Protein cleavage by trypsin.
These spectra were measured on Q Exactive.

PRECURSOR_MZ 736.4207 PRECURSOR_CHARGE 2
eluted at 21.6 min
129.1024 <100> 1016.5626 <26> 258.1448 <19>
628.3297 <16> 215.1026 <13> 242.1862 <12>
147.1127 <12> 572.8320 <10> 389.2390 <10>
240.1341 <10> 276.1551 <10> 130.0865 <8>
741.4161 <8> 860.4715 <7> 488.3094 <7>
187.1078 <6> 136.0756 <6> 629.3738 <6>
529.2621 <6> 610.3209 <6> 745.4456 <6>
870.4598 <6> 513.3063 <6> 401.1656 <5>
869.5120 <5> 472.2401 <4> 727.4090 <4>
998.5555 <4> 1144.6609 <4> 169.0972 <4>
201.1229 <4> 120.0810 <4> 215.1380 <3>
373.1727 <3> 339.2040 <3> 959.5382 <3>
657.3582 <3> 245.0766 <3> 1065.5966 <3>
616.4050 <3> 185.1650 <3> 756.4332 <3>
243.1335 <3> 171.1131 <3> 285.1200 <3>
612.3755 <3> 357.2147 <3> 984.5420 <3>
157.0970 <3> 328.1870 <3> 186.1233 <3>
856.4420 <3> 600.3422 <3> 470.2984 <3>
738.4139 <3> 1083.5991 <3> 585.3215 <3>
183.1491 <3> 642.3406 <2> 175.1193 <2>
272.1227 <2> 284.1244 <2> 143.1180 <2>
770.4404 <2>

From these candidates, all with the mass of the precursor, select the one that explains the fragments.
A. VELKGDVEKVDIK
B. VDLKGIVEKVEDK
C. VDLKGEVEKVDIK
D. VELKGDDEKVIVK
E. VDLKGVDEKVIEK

Chosen: E (VDLKGVDEKVIEK).

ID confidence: 0.99
Matched peaks: y1 +K at 147.1127 | y2 +E at 276.1551 | y3 +I at 389.2390 | y4 +V at 488.3094 | y5 +K at 616.4050 | y6 +E at 745.4456 | y7 +D at 860.4715 | y8 +V at 959.5382 | y9 +G at 1016.5626 | y10 +K at 1144.6609 | y10(2+) at 572.8320 | y11(2+) +L at 629.3738 | b2 +VD at 215.1026 | b3 +L at 328.1870 | b5 +KG at 513.3063 | b6 +V at 612.3755 | b8 +DE at 856.4420 | b9 +K at 984.5420 | b10 +V at 1083.5991 | y1-18 at 129.1024 | y1-17 at 130.0865 | y2-18 at 258.1448 | y4-18 at 470.2984 | y9-18 at 998.5555 | b10-18 at 1065.5966 | a2 at 187.1078 | internal GV at 157.0970 | internal KG at 186.1233 | internal IE-28 at 215.1380 | internal LK at 242.1862 | internal IE at 243.1335 | internal DE at 245.0766 | internal GVD at 272.1227 | internal DLK at 357.2147 | internal DEK at 373.1727 | internal GVDE at 401.1656 | internal VDEK at 472.2401